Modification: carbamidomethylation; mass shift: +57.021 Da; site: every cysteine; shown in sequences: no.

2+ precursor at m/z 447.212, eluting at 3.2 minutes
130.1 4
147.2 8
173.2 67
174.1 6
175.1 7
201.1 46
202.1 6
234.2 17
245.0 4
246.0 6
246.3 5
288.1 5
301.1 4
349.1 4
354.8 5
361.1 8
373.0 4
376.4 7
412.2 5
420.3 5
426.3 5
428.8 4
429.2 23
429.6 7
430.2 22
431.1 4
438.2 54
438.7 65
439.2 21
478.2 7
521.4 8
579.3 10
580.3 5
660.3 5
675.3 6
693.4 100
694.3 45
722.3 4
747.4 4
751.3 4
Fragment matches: 147.2: y1, 234.2: y2, 349.1: y3, 478.2: y4, 579.3: y5, 693.4: y6, 201.1: b2, 660.3: b6, 747.4: b7, 130.1: y1-NH3, 675.3: y6-H2O, 173.2: a2, 438.2: precursor-H2O++, 580.3: y5 isotope, 694.3: y6 isotope
Best candidate: SLNTEDSK
Assignment confidence: 99%
Not ruled out: none close
PTMs: none; Molecular formula: C35H60N10O17; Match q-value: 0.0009; Protein: peptidylprolyl isomerase (AB1Y20_018434, A0AB34JPW5); Position in protein: 42-49; Species: Prymnesium parvum

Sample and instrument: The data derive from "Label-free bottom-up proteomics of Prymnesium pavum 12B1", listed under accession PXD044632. The sample analysed here came from Prymnesium parvum. Conditions of this sample: strain: 12B1; material: lyophilized cell pellet; extract: tryptic peptides (urea/SDS lysate). Digestion was done with trypsin. MS instrument: Orbitrap Fusion | fragmentation: CID. Expect fragment mass errors of up to 0.5 m/z.